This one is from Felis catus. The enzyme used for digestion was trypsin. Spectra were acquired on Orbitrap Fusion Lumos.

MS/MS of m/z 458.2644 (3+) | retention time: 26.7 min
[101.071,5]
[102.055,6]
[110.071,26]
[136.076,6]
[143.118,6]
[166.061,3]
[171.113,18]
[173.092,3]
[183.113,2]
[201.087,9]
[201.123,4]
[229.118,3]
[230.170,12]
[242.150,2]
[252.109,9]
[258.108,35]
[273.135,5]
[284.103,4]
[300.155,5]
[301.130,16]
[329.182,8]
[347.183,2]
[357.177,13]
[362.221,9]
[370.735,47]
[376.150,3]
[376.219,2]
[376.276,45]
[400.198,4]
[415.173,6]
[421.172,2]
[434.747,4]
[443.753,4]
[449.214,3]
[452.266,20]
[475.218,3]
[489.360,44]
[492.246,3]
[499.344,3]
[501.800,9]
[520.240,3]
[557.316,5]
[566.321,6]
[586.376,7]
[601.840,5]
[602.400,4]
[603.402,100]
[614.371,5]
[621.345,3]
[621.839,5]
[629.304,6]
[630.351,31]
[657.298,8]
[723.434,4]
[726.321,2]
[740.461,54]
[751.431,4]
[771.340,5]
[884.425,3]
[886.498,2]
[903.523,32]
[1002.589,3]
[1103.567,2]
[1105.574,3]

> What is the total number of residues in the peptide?
It contains 10 residues.

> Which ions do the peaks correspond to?
102.055 (imm(E)), 110.071 (imm(H)), 136.076 (imm(Y)), 143.118 (a2), 171.113 (b2), 173.092 (int. AE-CO), 201.087 (int. AE), 201.123 (int. EV-CO), 229.118 (int. EV), 230.170 (cleaved tag), 242.150 (b3), 252.109 (int. HN), 258.108 (int. GAE), 273.135 (int. YH-CO), 300.155 (int. AEV), 301.130 (int. YH), 357.177 (int. GAEV), 362.221 (y4-NH3(2+)), 370.735 (y4(2+)), 376.276 (y1), 400.198 (int. VYH), 415.173 (int. YHN), 443.753 (y5-NH3(2+)), 452.266 (y5(2+)), 489.360 (y2), 501.800 (y6(2+)), 557.316 (y7-H2O(2+)), 566.321 (y7(2+)), 586.376 (y3-NH3), 601.840 (y8(2+)), 603.402 (y3), 621.345 (y9-H2O(2+)), 621.839 (y9-NH3(2+)), 630.351 (y9(2+)), 723.434 (y4-NH3), 740.461 (y4), 884.425 (b8), 886.498 (y5-NH3), 903.523 (y5), 1002.589 (y6)

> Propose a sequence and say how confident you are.
IGAEVYHNLK[+229.1629] [very strong, 99%]

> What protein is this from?
phosphopyruvate hydratase (ENO1, A0ABI8AHC4), residues 184 to 193.

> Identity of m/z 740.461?
The signal at m/z 740.461 corresponds to y4, namely the last 4 residues (HNLK), charge 1+.

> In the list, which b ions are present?
b2, b3 and b8.